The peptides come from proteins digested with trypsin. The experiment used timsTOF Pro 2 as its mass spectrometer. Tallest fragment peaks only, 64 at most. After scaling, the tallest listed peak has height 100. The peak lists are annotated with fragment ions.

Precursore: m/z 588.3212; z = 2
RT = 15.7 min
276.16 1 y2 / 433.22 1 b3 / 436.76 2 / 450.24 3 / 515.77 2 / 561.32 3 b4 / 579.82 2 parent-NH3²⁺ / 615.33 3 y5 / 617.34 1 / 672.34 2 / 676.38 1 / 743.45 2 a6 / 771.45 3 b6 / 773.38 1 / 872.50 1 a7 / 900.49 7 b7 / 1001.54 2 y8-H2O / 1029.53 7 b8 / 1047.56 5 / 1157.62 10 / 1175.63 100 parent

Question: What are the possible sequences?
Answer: RFEKPLEEK (confident)

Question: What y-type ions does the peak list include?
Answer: y2 and y5.

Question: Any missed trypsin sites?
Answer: 1, C-terminal to R1.